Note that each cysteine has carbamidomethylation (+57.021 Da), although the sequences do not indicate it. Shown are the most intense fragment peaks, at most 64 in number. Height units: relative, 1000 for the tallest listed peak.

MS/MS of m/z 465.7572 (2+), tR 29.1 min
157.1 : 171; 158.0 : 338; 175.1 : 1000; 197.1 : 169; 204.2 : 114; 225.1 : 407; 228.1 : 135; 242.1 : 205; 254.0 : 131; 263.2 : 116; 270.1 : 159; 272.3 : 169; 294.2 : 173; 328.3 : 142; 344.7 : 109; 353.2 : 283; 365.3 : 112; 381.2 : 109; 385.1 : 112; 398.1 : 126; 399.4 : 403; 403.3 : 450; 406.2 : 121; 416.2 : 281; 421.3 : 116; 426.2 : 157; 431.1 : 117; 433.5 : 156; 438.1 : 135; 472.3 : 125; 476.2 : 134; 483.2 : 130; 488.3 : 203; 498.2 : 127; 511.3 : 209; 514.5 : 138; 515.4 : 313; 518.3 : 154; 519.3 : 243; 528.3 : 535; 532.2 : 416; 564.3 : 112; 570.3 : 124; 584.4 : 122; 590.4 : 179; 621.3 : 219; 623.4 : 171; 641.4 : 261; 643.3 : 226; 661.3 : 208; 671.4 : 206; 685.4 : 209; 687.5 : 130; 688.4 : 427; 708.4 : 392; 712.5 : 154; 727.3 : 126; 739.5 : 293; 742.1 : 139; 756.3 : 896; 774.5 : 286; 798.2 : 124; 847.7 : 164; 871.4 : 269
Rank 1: RLEEIDR, almost certain, 99%
Molecular formula: C38H67N13O14; Theoretical neutral mass: 929.4930 Da; Precursor error: +7.3 ppm; Share of listed intensity explained: 37%; Bond coverage: 6 of 6; Observed mass: 929.500 Da; Residues the ladder does not order: none
Peak identities: y1-H2O (157.1), y1 (175.1), b2 (270.1), b3-H2O (381.2), b3 (399.4), y3 (403.3), b4 (528.3), y4 (532.2), b5-H2O (623.4), b5 (641.4), y5-H2O (643.3), y5 (661.3), b6 (756.3), y6 (774.5)

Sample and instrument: The sample analysed here came from Leishmania donovani. The sample: strain: HU3; material: promastigote cells; time: mid-logarithmic growth phase; medium: RPMI with 10% fetal bovine serum and hemin. Proteolytic enzyme: trypsin. Source instrument: LTQ Orbitrap Velos. Fragment m/z values are accurate only to about 0.5.